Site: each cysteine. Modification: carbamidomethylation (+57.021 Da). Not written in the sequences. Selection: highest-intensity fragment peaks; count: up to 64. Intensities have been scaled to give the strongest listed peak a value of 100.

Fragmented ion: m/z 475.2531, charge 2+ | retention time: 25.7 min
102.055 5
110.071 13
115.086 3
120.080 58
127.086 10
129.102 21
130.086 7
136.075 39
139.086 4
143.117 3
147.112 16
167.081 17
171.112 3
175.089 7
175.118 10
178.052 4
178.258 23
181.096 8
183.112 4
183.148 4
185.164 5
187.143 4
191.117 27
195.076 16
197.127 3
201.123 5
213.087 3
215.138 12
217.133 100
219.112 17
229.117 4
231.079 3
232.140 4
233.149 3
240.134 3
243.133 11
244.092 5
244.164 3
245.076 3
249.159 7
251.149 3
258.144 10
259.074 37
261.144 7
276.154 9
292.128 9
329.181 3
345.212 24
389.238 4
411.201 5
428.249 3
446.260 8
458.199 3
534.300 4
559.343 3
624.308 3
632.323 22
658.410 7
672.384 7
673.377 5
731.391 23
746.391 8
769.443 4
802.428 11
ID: FAVGEGIEK
Estimated probability: 0.99
Calculated monoisotopic mass: 948.4916 Da
Mass error: +0.0 ppm
Intensity explained: 34%
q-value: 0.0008
Annotated peaks: y1 at 147.112, y2 at 276.154, y3 at 389.238, y4 at 446.260, y6 at 632.323, y7 at 731.391, y8 at 802.428, b2 at 219.112, y1-H2O at 129.102, y1-NH3 at 130.086, y2-H2O at 258.144, y4-H2O at 428.249, a2 at 191.117, GEG internal at 244.092, immonium E at 102.055, immonium F at 120.080

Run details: The digestion used trypsin. MS/MS on Orbitrap Fusion Lumos, fragmentation by HCD.